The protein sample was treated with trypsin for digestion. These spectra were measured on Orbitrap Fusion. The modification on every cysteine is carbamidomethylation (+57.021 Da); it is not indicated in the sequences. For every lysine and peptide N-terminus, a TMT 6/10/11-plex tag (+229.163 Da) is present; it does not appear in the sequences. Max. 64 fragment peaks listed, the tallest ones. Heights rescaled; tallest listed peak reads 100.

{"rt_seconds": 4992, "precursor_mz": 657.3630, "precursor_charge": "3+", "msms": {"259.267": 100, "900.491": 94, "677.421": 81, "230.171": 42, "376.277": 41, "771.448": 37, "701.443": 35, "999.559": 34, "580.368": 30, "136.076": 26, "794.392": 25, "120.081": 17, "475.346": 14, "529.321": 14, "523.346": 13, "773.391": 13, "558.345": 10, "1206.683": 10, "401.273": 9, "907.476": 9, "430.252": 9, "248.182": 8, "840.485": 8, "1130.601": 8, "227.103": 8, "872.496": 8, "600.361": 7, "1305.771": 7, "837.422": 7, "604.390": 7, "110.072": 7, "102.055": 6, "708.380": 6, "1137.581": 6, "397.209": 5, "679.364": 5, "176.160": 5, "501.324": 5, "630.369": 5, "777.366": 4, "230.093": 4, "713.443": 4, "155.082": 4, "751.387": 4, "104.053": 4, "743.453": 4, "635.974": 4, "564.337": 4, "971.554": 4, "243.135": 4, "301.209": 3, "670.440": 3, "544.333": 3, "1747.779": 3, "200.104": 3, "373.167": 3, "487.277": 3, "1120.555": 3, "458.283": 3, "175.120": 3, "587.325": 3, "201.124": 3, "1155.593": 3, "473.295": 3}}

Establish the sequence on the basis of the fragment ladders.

The precursor sits at m/z 657.3630 with charge 3+, so the neutral mass is 1969.067 Da.

Stepping through the y ions from the C-terminus, beginning from water plus a proton (19.018):
y1 376.277: +357.259 = K(+229.16)
y2 523.346: +147.069 = F
y3 580.368: +57.022 = G
y4 677.421: +97.053 = P
y5 840.485: +163.064 = Y
Subtract the last y ion from the whole peptide (MH+): 1129.59 = an unassigned stretch

In the b series, reading runs from the N-terminus and begins at a proton (1.007):
b1 301.209: +300.202 = A with the terminal +229.16
b2 430.252: +129.043 = E
b3 529.321: +99.069 = V
b5 771.448: +242.127 = a gap (could be E + L/I, in either order)
b6 900.491: +129.043 = E
b7 999.559: +99.068 = V
b8 1130.601: +131.042 = M

These steps get as far as AEV<242.127>EVMYPGFK, leaving the gaps open.

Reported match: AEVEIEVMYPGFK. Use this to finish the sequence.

The gap of 242.127 is EI, calculated 242.127.
The whole peptide comes to 1969.064 Da, against 1969.067 measured.

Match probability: 99%
Ion assignments:
* 102.055 = immonium E
* 104.053 = immonium M
* 120.081 = immonium F
* 136.076 = immonium Y
* 155.082 = internal PG
* 230.171 = intact tag
* 243.135 = internal EI
* 301.209 = b1
* 376.277 = y1
* 430.252 = b2
* 501.324 = a3
* 523.346 = y2
* 529.321 = b3
* 580.368 = y3
* 677.421 = y4
* 743.453 = a5
* 771.448 = b5
* 840.485 = y5
* 872.496 = a6
* 900.491 = b6
* 999.559 = b7
* 1130.601 = b8